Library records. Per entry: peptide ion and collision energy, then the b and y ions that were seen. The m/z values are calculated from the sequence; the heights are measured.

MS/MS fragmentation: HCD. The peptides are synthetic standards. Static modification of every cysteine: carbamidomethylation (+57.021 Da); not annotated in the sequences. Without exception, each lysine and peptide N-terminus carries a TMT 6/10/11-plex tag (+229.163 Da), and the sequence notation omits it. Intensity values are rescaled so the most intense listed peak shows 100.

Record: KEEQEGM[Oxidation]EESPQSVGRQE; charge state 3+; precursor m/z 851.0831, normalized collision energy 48
* 276.119 = 20% (y2)
* 294.218 = 16% (b1^2+)
* 358.739 = 46% (b2^2+)
* 423.260 = 89% (b3^2+)
* 432.220 = 7% (y3)
* 487.290 = 57% (b4^2+)
* 489.242 = 30% (y4)
* 551.811 = 54% (b5^2+)
* 580.322 = 100% (b6^2+)
* 587.428 = 24% (b1)
* 588.310 = 18% (y5)
* 653.839 = 5% (b7^2+)
* 675.342 = 40% (y6)
* 716.471 = 13% (b2)
* 718.361 = 4% (b8^2+)
* 803.401 = 16% (y7)
* 845.513 = 22% (b3)
* 900.453 = 62% (y8)
* 973.572 = 11% (b4)
* 987.485 = 36% (y9)
* 1102.615 = 9% (b5)
* 1116.528 = 15% (y10)
* 1159.636 = 9% (b6)
* 1245.571 = 6% (y11)

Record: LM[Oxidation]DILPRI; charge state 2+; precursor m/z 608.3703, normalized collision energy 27
* 132.102 = 2% (y1)
* 343.254 = 11% (b1)
* 385.256 = 12% (y3)
* 490.290 = 2% (b2)
* 498.340 = 9% (y4)
* 542.823 = 26% (b7^2+)
* 605.317 = 85% (b3)
* 611.424 = 100% (y5)
* 718.401 = 6% (b4)
* 726.451 = 4% (y6)
* 831.485 = 21% (b5)
* 873.486 = 5% (y7)

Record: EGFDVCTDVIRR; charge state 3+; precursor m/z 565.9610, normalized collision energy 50
* 166.114 = 1% (y2^2+)
* 175.119 = 80% (y1)
* 222.656 = 2% (y3^2+)
* 272.190 = 13% (y4^2+)
* 331.220 = 19% (y2)
* 359.213 = 27% (b1)
* 380.227 = 1% (y6^2+)
* 416.234 = 51% (b2)
* 444.304 = 2% (y3)
* 460.243 = 1% (y7^2+)
* 543.373 = 3% (y4)
* 563.303 = 30% (b3)
* 658.399 = 1% (y5)
* 678.330 = 100% (b4)
* 777.398 = 4% (b5)
* 1153.503 = 1% (b8)

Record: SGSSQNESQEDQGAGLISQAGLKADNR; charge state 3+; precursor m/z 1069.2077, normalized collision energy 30
* 289.162 = 100% (y2)
* 914.516 = 60% (y16^2+)
* 919.432 = 20% (b7)
* 1288.717 = 20% (y10)
* 1378.592 = 40% (b11)
* 1459.231 = 60% (b25^2+)

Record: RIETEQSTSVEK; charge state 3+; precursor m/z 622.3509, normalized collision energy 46
* 193.639 = 12% (b1^2+)
* 253.163 = 4% (y2^2+)
* 314.703 = 31% (b3^2+)
* 365.226 = 16% (b4^2+)
* 376.276 = 82% (y1)
* 386.271 = 18% (b1)
* 429.748 = 41% (b5^2+)
* 493.777 = 32% (b6^2+)
* 505.318 = 100% (y2)
* 537.293 = 11% (b7^2+)
* 604.387 = 29% (y3)
* 628.398 = 14% (b3)
* 691.419 = 36% (y4)
* 729.446 = 6% (b4)
* 792.466 = 7% (y5)
* 858.488 = 31% (b5)
* 879.498 = 11% (y6)
* 986.547 = 4% (b6)

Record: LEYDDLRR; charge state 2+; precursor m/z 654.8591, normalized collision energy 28
* 175.119 = 100% (y1)
* 343.254 = 15% (b1)
* 444.304 = 28% (y3)
* 472.297 = 14% (b2)
* 559.331 = 34% (y4)
* 567.803 = 20% (b7^2+)
* 635.360 = 5% (b3)
* 750.387 = 49% (b4)
* 837.421 = 5% (y6)
* 865.414 = 42% (b5)
* 966.464 = 2% (y7)
* 978.498 = 3% (b6)
* 1134.599 = 35% (b7)

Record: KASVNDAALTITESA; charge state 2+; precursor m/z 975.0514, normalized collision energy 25
* 177.087 = 4% (y2)
* 407.177 = 6% (y4)
* 520.261 = 8% (y5)
* 572.840 = 7% (b7^2+)
* 608.359 = 24% (b8^2+)
* 621.309 = 6% (y6)
* 664.901 = 57% (b9^2+)
* 715.424 = 100% (b10^2+)
* 771.966 = 59% (b11^2+)
* 822.490 = 58% (b12^2+)
* 844.566 = 3% (b4)
* 876.467 = 3% (y9)
* 887.012 = 79% (b13^2+)
* 930.528 = 64% (b14^2+)
* 1073.635 = 9% (b6)
* 1144.673 = 4% (b7)
* 1215.710 = 11% (b8)
* 1328.794 = 15% (b9)
* 1429.842 = 7% (b10)
* 1542.926 = 5% (b11)

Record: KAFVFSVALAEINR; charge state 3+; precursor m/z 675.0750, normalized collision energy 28
* 175.119 = 15% (y1)
* 289.162 = 4% (y2)
* 294.218 = 5% (b1^2+)
* 329.736 = 7% (b2^2+)
* 402.246 = 21% (y3)
* 403.270 = 39% (b3^2+)
* 452.805 = 69% (b4^2+)
* 526.339 = 49% (b5^2+)
* 531.289 = 16% (y4)
* 569.855 = 64% (b6^2+)
* 602.326 = 44% (y5)
* 619.389 = 70% (b7^2+)
* 654.908 = 100% (b8^2+)
* 711.450 = 32% (b9^2+)
* 715.410 = 40% (y6)
* 746.968 = 22% (b10^2+)
* 786.447 = 56% (y7)
* 811.490 = 21% (b11^2+)
* 868.032 = 4% (b12^2+)
* 885.515 = 13% (y8)
* 904.602 = 3% (b4)
* 925.053 = 3% (b13^2+)
* 972.547 = 22% (y9)
* 1119.616 = 23% (y10)
* 1218.684 = 5% (y11)
* 1436.790 = 3% (y13)